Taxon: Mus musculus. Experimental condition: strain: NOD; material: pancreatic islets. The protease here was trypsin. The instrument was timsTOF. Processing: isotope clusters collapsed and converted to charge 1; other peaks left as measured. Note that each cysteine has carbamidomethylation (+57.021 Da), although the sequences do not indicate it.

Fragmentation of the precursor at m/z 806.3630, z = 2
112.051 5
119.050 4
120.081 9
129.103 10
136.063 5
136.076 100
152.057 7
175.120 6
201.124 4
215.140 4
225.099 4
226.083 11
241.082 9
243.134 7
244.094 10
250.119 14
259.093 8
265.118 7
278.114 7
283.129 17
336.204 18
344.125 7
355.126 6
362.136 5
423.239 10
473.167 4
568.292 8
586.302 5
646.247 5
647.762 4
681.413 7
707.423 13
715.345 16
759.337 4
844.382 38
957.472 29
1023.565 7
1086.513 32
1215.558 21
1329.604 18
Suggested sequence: VVHSYEELEENYT
Assignment confidence: 99%
Formula: C71H102N16O27
Calculated monoisotopic mass: 1610.7100 Da
Precursor error: +0.9 ppm
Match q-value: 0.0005
Observed mass: 1610.711 Da
Marked peaks:
283.129 → y2
336.204 → b3
423.239 → b4
586.302 → b5
715.345 → b6
844.382 → b7
957.472 → b8
1086.513 → b9
1215.558 → b10
1329.604 → b11
265.118 → y2-18
568.292 → b5-18
215.140 → int EL-28
225.099 → int HS
226.083 → int EN-18
241.082 → int EE-18
243.134 → int EL
244.094 → int EN
250.119 → int NY-28
259.093 → int EE
278.114 → int NY
136.076 → Imm-Y